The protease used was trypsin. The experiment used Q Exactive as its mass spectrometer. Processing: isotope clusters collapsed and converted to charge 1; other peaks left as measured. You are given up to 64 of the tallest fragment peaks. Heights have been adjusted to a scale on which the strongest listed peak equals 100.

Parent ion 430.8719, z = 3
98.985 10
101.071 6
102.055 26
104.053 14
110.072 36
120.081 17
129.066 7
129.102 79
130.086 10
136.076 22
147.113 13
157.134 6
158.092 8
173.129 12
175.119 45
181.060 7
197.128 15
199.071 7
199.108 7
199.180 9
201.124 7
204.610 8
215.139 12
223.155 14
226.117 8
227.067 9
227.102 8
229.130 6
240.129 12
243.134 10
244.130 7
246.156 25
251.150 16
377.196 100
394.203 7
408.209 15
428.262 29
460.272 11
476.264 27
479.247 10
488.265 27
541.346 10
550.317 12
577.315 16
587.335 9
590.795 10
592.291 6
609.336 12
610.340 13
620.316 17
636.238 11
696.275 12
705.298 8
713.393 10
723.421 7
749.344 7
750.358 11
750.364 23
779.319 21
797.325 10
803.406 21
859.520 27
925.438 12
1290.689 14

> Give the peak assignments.
y1 175.119 | y2 246.156 | y3 377.196 | y4 476.264 | y5 577.315 | y7 803.406 | y1-NH3 158.092 | y2-NH3 229.130 | b2-H2O 227.067 | b7-H2O 797.325 | a1 102.055 | immonium M 104.053

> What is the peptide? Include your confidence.
  EDDKPETVMAR (very high, 99%)

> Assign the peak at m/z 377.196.
At m/z 377.196: y3, corresponding to the last 3 residues (MAR), charge 1+.

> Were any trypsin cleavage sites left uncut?
No missed cleavages.

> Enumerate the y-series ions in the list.
y1, y2, y3, y4, y5 and y7.